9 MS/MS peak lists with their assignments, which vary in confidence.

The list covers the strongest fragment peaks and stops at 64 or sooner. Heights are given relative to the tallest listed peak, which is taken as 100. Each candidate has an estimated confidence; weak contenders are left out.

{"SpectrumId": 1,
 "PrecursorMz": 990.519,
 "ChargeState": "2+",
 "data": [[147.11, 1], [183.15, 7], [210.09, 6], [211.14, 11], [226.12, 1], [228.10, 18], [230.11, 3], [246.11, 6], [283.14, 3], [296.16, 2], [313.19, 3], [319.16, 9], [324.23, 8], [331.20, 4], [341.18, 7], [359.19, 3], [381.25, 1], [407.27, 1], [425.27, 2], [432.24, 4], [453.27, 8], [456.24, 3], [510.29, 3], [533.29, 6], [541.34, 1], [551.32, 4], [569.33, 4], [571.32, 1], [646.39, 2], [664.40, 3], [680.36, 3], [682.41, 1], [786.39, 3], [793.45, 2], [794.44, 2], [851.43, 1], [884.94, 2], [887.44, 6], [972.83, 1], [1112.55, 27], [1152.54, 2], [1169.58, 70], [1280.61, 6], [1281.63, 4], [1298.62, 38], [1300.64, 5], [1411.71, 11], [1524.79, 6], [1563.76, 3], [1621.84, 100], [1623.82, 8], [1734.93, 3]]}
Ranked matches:
* GSTLPLLEGPQTD[Dehydrated]GVTIGDK - 85%
* something unlisted - 15%
Neutral mass: 1979.023 Da
Interpreted peaks: 147.11 (y_1), 183.15 (internal LP-CO), 211.14 (internal LP), 226.12 (internal PQ), 228.10 (b_3-H2O), 230.11 (internal QT), 246.11 (b_3), 283.14 (internal GPQ), 319.16 (y_3), 324.23 (internal LPL), 331.20 (a_4), 341.18 (b_4-H2O), 359.19 (b_4), 425.27 (internal TLPL), 432.24 (y_4), 453.27 (internal PLLE), 456.24 (b_5), 510.29 (internal PLLEG), 533.29 (y_5), 541.34 (a_6), 551.32 (b_6-H2O), 569.33 (b_6), 664.40 (b_7-H2O), 682.41 (b_7), 786.39 (y_8), 793.45 (b_8-H2O), 887.44 (y_9), 1112.55 (y_11), 1152.54 (y_12-NH3), 1169.58 (y_12), 1280.61 (y_13-H2O), 1298.62 (y_13), 1411.71 (y_14), 1524.79 (y_15), 1621.84 (y_16), 1734.93 (y_17)

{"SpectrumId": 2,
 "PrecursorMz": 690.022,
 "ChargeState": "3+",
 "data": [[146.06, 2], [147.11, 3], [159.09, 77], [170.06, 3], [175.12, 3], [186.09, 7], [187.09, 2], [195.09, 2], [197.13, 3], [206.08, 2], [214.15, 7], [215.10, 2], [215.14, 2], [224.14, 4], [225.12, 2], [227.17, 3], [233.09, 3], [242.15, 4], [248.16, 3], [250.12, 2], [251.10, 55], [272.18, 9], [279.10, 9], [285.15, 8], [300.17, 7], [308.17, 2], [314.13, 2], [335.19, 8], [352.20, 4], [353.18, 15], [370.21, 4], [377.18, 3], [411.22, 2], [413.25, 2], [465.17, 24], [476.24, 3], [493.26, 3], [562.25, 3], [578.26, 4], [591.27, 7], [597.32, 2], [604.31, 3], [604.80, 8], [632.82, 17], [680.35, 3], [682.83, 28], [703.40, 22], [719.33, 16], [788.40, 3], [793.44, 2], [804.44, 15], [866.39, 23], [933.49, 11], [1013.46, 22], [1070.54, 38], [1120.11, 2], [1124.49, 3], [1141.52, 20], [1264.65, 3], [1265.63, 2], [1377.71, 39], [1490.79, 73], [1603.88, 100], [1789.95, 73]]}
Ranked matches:
* N[Deamidated]YWLLIGHHETPLSASTK - 95%
Neutral mass: 2067.044 Da
Interpreted peaks: 147.11 (y_1), 159.09 (imm. W), 195.09 (internal GH), 227.17 (internal LL), 248.16 (y_2), 251.10 (a_2), 272.18 (internal WL-CO), 279.10 (b_2), 300.17 (internal WL), 308.17 (internal IGH), 335.19 (y_3), 352.20 (y_7++), 413.25 (internal WLL), 465.17 (b_3), 493.26 (y_5), 578.26 (b_4), 597.32 (y_16+++), 604.31 (y_11++), 632.82 (b_10++), 680.35 (y_13-H2O++), 703.40 (y_7), 788.40 (b_13++), 793.44 (y_15-H2O++), 933.49 (y_9), 1070.54 (y_10), 1264.65 (y_12), 1377.71 (y_13), 1490.79 (y_14), 1603.88 (y_15), 1789.95 (y_16)

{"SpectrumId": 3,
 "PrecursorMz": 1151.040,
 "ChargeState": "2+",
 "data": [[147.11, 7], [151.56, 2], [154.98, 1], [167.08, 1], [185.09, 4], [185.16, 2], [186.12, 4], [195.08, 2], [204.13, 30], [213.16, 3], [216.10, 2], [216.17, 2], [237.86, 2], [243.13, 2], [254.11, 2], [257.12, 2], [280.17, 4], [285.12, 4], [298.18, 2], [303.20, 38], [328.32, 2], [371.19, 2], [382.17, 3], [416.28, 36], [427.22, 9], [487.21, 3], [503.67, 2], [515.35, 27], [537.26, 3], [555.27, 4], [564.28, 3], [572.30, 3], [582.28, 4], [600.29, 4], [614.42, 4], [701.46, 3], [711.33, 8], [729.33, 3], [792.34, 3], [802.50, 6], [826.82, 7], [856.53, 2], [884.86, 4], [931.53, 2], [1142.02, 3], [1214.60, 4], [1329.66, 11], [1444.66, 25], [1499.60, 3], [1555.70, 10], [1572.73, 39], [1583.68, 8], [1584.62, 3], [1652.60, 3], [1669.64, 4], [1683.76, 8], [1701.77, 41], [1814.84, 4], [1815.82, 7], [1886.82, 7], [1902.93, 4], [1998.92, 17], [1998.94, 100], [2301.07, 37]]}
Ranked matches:
* AGSSPSLEQDDGD[Dehydrated]EETSVVIVGK - 55%
* AGSSPSLEQDDGDE[Dehydrated]ETSVVIVGK - 20%
* AGSSPSLEQDD[Dehydrated]GDEETSVVIVGK - 5%
* something unlisted - 20%
The doubt is over which residue is modified.
Neutral mass: 2300.065 Da
Interpreted peaks under the best match: 147.11 (y_1), 167.08 (internal SP-H2O), 185.09 (internal SP), 185.16 (internal VI-CO), 186.12 (y_2-H2O), 204.13 (y_2), 213.16 (internal VI), 216.10 (b_3), 243.13 (internal LE), 280.17 (internal PSL-H2O), 285.12 (b_4-H2O), 298.18 (internal PSL), 303.20 (y_3), 371.19 (internal LEQ), 382.17 (b_5-H2O), 416.28 (y_4), 427.22 (internal PSLE), 487.21 (b_6), 515.35 (y_5), 555.27 (internal PSLEQ), 572.30 (a_7), 582.28 (b_7-H2O), 600.29 (b_7), 614.42 (y_6), 701.46 (y_7), 711.33 (b_8-H2O), 729.33 (b_8), 802.50 (y_8), 931.53 (y_9), 1142.02 (precursor-H2O++), 1214.60 (y_12), 1329.66 (y_13), 1444.66 (y_14), 1499.60 (b_15), 1555.70 (y_15-NH3), 1572.73 (y_15), 1669.64 (b_17-H2O), 1683.76 (y_16-H2O), 1701.77 (y_16), 1814.84 (y_17), 1998.94 (y_19), 2301.07 (precursor)

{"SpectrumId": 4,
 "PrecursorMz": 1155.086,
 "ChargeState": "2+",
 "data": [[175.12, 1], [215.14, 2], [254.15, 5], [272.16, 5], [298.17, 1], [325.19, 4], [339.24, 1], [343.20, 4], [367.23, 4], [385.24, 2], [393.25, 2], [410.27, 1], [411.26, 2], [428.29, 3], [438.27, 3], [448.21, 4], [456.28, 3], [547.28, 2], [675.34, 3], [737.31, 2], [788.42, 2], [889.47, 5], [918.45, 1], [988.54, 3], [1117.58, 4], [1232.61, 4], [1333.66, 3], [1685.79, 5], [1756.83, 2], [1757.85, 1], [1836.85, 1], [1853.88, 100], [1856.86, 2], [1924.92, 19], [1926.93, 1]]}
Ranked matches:
* GLTLAPAD[Dehydrated]GPTTDEVTLQVSGER - 85%
* something unlisted - 15%
Neutral mass: 2308.157 Da
Interpreted peaks: 175.12 (y_1), 215.14 (internal LT), 254.15 (b_3-H2O), 272.16 (b_3), 325.19 (internal TLQ-H2O), 343.20 (internal TLQ), 367.23 (b_4-H2O), 385.24 (b_4), 428.29 (a_5), 438.27 (b_5-H2O), 448.21 (y_4), 456.28 (b_5), 547.28 (y_5), 675.34 (y_6), 788.42 (y_7), 889.47 (y_8), 918.45 (y_18-H2O++), 988.54 (y_9), 1117.58 (y_10), 1232.61 (y_11), 1333.66 (y_12), 1685.79 (y_16), 1756.83 (y_17), 1836.85 (y_18-NH3), 1853.88 (y_18), 1924.92 (y_19)

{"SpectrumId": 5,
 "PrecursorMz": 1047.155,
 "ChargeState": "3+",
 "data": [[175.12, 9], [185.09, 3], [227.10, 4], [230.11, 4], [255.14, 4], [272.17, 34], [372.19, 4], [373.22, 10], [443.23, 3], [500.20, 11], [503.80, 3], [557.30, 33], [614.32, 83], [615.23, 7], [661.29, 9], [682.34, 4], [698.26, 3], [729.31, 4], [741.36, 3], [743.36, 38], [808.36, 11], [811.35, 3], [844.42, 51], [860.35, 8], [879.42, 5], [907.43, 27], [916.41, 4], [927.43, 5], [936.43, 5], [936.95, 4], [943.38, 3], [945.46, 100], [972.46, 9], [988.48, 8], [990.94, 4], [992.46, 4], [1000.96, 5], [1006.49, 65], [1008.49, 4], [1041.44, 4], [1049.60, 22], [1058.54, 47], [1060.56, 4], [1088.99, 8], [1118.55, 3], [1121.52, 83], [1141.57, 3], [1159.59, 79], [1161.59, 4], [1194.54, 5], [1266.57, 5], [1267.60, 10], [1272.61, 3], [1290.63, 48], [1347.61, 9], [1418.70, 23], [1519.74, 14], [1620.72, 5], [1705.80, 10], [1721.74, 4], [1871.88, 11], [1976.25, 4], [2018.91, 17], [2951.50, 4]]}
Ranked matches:
* KQDAW[Dioxidation]FVVDPESGETQMTLTTEGPSTPR - 90%
Neutral mass: 3138.443 Da
Interpreted peaks: 175.12 (y_1), 185.09 (internal PS), 227.10 (internal PE), 230.11 (internal TQ), 255.14 (y_2-NH3), 272.17 (y_2), 372.19 (b_3), 373.22 (y_3), 443.23 (b_4), 500.20 (internal PESGE), 557.30 (y_5), 614.32 (y_6), 661.29 (b_5), 743.36 (y_7), 808.36 (b_6), 844.42 (y_8), 907.43 (b_7), 916.41 (b_16-H2O++), 945.46 (y_9), 988.48 (b_8-H2O), 990.94 (b_17++), 1000.96 (y_19-H2O++), 1006.49 (b_8), 1041.44 (b_18++), 1058.54 (y_10), 1088.99 (b_19-H2O++), 1121.52 (b_9), 1141.57 (y_11-H2O), 1159.59 (y_11), 1272.61 (y_12-H2O), 1290.63 (y_12), 1347.61 (b_11), 1418.70 (y_13), 1519.74 (y_14), 1620.72 (b_14), 1705.80 (y_16), 1721.74 (b_15), 2018.91 (y_19)

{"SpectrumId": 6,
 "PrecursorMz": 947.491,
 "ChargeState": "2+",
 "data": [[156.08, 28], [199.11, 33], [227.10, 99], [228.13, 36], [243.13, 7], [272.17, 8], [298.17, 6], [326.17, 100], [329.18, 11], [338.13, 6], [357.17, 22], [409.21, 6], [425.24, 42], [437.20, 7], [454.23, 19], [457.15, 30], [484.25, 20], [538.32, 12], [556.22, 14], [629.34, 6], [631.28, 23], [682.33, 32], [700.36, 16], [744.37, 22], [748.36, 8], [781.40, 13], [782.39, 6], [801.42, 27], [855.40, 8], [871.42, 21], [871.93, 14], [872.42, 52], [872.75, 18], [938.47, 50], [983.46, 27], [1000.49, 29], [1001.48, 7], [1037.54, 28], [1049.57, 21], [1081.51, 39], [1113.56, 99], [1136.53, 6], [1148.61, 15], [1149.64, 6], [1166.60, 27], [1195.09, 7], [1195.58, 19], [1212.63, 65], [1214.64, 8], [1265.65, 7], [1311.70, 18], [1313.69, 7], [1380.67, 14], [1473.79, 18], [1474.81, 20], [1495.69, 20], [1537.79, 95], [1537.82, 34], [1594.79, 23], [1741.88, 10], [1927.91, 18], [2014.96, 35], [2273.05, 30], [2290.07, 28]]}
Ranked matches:
* GGLEPEVVLQQLM[Oxidation]SGLAH - 99%
Neutral mass: 1892.967 Da
Interpreted peaks: 156.08 (y_1), 199.11 (internal EP-CO), 227.10 (internal EP), 228.13 (b_3), 243.13 (internal LE), 326.17 (internal PEV), 329.18 (a_4), 357.17 (b_4), 425.24 (internal PEVV), 454.23 (b_5), 484.25 (y_5), 538.32 (internal PEVVL), 631.28 (y_6), 682.33 (b_7), 744.37 (y_7), 781.40 (b_8), 855.40 (y_8-NH3), 872.42 (y_8), 938.47 (precursor-H2O++), 983.46 (y_9-NH3), 1000.49 (y_9), 1049.57 (y_10-CH4SO), 1113.56 (y_10), 1212.63 (y_11), 1311.70 (y_12), 1473.79 (y_14-CH4SO), 1537.79 (y_14)

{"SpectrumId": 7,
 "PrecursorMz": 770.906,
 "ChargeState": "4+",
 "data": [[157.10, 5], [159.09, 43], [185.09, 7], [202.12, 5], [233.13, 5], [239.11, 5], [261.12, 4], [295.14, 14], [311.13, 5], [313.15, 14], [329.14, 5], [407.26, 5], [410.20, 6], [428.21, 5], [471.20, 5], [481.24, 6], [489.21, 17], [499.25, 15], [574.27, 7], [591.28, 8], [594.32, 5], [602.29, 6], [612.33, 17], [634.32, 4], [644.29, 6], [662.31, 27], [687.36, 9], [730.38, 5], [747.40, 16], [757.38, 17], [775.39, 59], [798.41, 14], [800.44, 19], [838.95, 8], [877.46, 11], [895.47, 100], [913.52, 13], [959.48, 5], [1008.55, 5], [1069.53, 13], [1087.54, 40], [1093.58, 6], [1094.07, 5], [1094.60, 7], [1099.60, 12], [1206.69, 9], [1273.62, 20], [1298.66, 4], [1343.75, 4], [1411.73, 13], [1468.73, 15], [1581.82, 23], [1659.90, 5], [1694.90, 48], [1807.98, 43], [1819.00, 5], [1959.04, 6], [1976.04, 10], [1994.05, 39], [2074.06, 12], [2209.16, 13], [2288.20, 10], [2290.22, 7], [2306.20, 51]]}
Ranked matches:
* YPSGSVALPSQWLLIGHHELPPVLHTTM - 98%
Neutral mass: 3079.595 Da
Interpreted peaks: 157.10 (internal PS-CO), 159.09 (imm. W), 185.09 (internal PS), 233.13 (a_2), 239.11 (internal HT), 261.12 (b_2), 295.14 (internal PSQ-H2O), 313.15 (internal PSQ), 329.14 (internal PSGS), 407.26 (internal LPPV), 428.21 (internal PSGSV), 471.20 (y_4-H2O), 489.21 (y_4), 499.25 (internal PSGSVA), 591.28 (b_6), 602.29 (y_5), 634.32 (a_7), 644.29 (b_7-H2O), 662.31 (b_7), 747.40 (a_8), 757.38 (b_8-H2O), 775.39 (b_8), 798.41 (y_7), 838.95 (y_15-H2O++), 877.46 (y_8-H2O), 895.47 (y_8), 959.48 (b_10), 1008.55 (y_9), 1069.53 (b_11-H2O), 1087.54 (b_11), 1273.62 (b_12), 1468.73 (y_13), 1581.82 (y_14), 1694.90 (y_15), 1807.98 (y_16), 1976.04 (y_17-H2O), 1994.05 (y_17), 2209.16 (y_19), 2288.20 (y_20-H2O), 2306.20 (y_20)

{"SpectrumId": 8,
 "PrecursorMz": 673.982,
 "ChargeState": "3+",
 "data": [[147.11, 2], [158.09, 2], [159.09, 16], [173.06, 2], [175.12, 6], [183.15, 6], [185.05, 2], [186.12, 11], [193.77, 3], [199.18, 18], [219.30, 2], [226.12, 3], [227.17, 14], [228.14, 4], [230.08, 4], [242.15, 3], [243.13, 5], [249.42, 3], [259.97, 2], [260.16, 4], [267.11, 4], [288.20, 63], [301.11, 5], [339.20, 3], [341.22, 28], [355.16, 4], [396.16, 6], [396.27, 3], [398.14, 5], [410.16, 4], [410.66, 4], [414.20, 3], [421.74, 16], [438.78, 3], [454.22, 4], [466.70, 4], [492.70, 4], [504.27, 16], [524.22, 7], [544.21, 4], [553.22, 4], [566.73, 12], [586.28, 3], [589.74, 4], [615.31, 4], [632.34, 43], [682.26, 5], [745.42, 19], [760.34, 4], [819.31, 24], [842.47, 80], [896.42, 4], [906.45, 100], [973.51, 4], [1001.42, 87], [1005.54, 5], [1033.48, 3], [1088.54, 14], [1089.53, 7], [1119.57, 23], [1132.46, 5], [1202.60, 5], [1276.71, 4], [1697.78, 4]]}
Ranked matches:
* DNWHEHIS[Formyl]MPLQTDLR - 90%
Neutral mass: 2018.924 Da
Interpreted peaks: 159.09 (imm. W), 175.12 (y_1), 230.08 (b_2), 242.15 (internal LQ), 267.11 (internal HE), 288.20 (y_2), 339.20 (internal PLQ), 398.14 (b_3-H2O), 410.16 (b_6++), 410.66 (b_6++ isotope), 421.74 (y_7++), 466.70 (b_7++), 504.27 (y_4), 524.22 (b_8++), 553.22 (b_4), 589.74 (b_9++), 615.31 (y_5-NH3), 632.34 (y_5), 682.26 (b_5), 745.42 (y_6), 819.31 (b_6), 842.47 (y_7), 973.51 (y_8), 1088.54 (y_9)

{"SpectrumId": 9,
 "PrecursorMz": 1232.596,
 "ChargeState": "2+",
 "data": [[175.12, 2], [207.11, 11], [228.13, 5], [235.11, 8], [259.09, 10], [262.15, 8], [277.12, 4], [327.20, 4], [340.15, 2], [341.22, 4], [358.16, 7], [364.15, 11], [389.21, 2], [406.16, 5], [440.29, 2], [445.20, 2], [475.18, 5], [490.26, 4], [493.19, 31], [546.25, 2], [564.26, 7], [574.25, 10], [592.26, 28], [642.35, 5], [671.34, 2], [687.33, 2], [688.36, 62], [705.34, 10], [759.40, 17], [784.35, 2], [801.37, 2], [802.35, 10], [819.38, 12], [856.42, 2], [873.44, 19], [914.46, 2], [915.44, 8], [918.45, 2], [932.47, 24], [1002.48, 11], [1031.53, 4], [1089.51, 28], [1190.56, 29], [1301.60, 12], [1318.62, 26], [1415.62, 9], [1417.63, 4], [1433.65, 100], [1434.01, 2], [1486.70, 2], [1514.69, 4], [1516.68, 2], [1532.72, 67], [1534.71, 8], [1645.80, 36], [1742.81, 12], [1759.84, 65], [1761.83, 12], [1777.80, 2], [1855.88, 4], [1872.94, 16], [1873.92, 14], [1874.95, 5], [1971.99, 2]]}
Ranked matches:
* SFEEVINLVDQTSENAPTT[Formyl]VSR - 45%
* SFEEVINLVDQTSENAPTTVS[Formyl]R - 30%
* something unlisted - 25%
The doubt is over which residue is modified.
Neutral mass: 2463.177 Da
Interpreted peaks under the best match: 175.12 (y_1), 207.11 (a_2), 228.13 (internal IN), 235.11 (b_2), 259.09 (internal EE), 262.15 (y_2), 277.12 (internal FE), 327.20 (internal VIN), 340.15 (internal EEV-H2O), 341.22 (internal INL), 358.16 (internal EEV), 364.15 (b_3), 406.16 (internal FEE), 440.29 (internal VINL), 475.18 (b_4-H2O), 490.26 (y_4), 493.19 (b_4), 564.26 (a_5), 574.25 (b_5-H2O), 592.26 (b_5), 671.34 (y_6-NH3), 687.33 (b_6-H2O), 688.36 (y_6), 705.34 (b_6), 759.40 (y_7), 801.37 (b_7-H2O), 802.35 (b_7-NH3), 819.38 (b_7), 856.42 (y_8-NH3), 873.44 (y_8), 914.46 (b_8-H2O), 915.44 (b_8-NH3), 932.47 (b_8), 1002.48 (y_9), 1089.51 (y_10), 1190.56 (y_11), 1301.60 (y_12-NH3), 1318.62 (y_12), 1433.65 (y_13), 1514.69 (y_14-H2O), 1532.72 (y_14), 1645.80 (y_15), 1742.81 (y_16-NH3), 1759.84 (y_16), 1855.88 (b_17-H2O), 1872.94 (y_17), 1971.99 (y_18)

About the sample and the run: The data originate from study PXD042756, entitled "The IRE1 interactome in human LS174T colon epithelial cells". Material from Homo sapiens was analysed. Digestion protease: trypsin. MS used: Q Exactive. The peak lists were processed by MaxQuant, which moves fragments of known charge to their 1+ m/z.